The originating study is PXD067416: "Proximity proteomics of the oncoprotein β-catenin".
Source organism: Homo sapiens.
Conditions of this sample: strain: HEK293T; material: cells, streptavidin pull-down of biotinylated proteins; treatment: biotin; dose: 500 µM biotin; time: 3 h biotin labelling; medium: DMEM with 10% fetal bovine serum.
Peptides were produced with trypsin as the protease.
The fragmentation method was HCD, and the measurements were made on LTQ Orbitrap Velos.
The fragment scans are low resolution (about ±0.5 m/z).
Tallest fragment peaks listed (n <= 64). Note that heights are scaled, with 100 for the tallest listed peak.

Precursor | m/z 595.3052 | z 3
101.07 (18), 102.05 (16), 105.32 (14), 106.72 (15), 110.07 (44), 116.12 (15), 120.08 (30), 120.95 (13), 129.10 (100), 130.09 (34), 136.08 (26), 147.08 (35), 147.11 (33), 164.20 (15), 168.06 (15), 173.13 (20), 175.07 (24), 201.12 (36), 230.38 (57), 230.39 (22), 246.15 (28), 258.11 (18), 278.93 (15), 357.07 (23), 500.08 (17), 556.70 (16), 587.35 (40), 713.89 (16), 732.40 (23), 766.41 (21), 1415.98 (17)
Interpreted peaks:
147.08  y1
201.12  b2
101.07  b2²⁺
258.11  b3
766.41  b7
129.10  y1-H2O
173.13  a2
357.07  y3 or y6²⁺
110.07  immonium H
120.08  immonium F
Leading candidate: EAGAWNHGTFRLSPLK
Certainty: 70%
Measured neutral mass: 1782.894 Da